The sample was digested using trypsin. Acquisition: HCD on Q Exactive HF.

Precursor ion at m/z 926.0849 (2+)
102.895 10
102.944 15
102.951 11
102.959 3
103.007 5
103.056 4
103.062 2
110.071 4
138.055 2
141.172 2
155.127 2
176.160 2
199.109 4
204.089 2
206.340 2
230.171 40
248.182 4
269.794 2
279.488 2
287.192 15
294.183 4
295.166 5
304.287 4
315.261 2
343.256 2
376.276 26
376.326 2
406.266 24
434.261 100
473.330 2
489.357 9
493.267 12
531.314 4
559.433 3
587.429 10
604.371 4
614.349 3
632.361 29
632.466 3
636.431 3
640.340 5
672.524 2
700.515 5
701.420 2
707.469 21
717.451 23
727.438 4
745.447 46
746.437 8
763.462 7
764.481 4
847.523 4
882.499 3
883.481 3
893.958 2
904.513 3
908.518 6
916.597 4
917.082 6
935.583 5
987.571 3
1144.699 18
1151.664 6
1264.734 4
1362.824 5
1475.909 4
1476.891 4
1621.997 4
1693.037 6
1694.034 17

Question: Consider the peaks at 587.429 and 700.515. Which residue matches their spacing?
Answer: The residue matching the gap of 113.086 is leucine or isoleucine (L/I), residue mass 113.084.

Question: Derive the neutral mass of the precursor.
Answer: That works out to 1850.155 Da: (m/z − 1.00728) × 2.

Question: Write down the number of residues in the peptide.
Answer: A total of 10 residues.

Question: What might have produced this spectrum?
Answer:
1. (tmt)-K(tmt)ISELDAFLK(tmt), confident, 99%

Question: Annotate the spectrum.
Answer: 376.28: y1; 489.36: y2; 636.43: y3; 707.47: y4; 935.58: y6; 1151.66: y8; 1264.73: y9; 587.43: b1; 700.52: b2; 916.60: b4; 1144.70: b6; 1362.82: b8; 1475.91: b9; 559.43: a1; 672.52: a2; 917.08: parent-18^2+; 230.17: whole tag